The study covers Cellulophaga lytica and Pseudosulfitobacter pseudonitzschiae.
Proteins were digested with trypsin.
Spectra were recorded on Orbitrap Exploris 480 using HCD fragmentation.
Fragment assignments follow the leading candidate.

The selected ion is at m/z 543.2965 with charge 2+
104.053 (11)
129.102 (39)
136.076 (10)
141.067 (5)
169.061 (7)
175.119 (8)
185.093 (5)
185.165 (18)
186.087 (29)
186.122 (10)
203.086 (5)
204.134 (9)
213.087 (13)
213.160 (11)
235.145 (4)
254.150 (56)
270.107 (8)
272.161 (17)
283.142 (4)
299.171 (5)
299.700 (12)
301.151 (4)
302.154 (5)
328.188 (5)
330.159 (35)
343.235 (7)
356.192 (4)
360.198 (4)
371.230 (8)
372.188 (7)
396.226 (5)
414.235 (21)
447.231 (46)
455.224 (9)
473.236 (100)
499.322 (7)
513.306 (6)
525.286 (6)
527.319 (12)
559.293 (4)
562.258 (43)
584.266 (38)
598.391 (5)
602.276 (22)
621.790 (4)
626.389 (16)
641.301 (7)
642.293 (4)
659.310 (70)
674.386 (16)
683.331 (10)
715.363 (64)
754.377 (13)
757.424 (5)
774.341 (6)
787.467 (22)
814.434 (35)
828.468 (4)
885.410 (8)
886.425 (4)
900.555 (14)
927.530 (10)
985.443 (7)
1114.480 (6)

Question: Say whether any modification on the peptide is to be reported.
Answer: None.

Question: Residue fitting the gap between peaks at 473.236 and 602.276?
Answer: Spacing 129.040 -> glutamate (E), residue mass 129.043.

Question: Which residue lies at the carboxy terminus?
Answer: It is lysine (K).

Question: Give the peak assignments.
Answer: 204.134: y2; 473.236: y5; 602.276: y6; 715.363: y7; 814.434: y8; 272.161: b3; 371.230: b4; 129.102: y1-H2O; 186.122: y2-H2O; 301.151: y3-H2O; 455.224: y5-H2O; 584.266: y6-H2O; 141.067: b2-H2O; 254.150: b3-H2O; 343.235: a4; 270.107: int PGD

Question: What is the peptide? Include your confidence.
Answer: GTLVLEPGDGK, probability 0.99
Looks chimeric with: IGKDIVMAVKEGGPDPDSNAR, charge 4, m/z 543.03; its peaks: 175.119: y1; 360.198: y3; 414.235: b4; 447.231: y4; 527.319: b5; 562.258: y5; 626.389: b6; 659.310: y6; 757.424: b7; 774.341: y7; 828.468: b8; 927.530: b9; 1114.480: y11